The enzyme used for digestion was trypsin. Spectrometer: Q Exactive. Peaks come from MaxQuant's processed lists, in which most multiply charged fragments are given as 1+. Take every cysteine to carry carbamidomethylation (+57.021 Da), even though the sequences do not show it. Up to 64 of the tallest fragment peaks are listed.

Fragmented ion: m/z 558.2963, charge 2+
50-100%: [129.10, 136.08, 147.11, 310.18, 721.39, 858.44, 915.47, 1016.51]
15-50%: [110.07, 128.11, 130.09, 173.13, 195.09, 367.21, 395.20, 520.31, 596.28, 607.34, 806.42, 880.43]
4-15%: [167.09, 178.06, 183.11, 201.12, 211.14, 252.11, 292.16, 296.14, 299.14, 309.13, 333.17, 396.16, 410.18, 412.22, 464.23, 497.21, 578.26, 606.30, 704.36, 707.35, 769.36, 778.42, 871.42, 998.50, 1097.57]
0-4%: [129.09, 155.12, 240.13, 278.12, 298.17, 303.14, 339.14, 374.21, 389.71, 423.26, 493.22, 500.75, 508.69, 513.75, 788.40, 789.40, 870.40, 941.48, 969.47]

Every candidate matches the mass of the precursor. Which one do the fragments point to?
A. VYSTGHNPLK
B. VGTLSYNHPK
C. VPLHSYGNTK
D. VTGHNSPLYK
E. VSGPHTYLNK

D
In terms of matched b and y ions, the counts are 3 for A, 4 for B, 3 for C, 14 for D and 3 for E.

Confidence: almost certain, 99%
Marked peaks: y1+ 147.11 | y2+ 310.18 | y3+ 423.26 | y4+ 520.31 | y5+ 607.34 | y6+ 721.39 | y7+ 858.44 | y8+ 915.47 | y9+ 1016.51 | b2+ 201.12 | b4+ 395.20 | b6+ 596.28 | b8+ 806.42 | b9+ 969.47 | y1-H2O+ 129.10 | y1-NH3+ 130.09 | y2-H2O+ 292.16 | y6-NH3+ 704.36 | y9-H2O+ 998.50 | b2-H2O+ 183.11 | b3-H2O+ 240.13 | b6-H2O+ 578.26 | b8-H2O+ 788.40 | a2+ 173.13 | a4+ 367.21 | a8+ 778.42 | a9+ 941.48 | int(GH-CO) 167.09 | int(GH) 195.09 | int(PL) 211.14 | int(HN) 252.11 | int(TGH-H2O) 278.12 | int(TGH) 296.14 | int(SPL) 298.17 | int(NSP) 299.14 | int(GHN) 309.13 | int(HNS) 339.14 | int(PLY) 374.21 | int(GHNS) 396.16 | int(TGHN) 410.18 | int(NSPL) 412.22 | imm H 110.07 | imm Y 136.08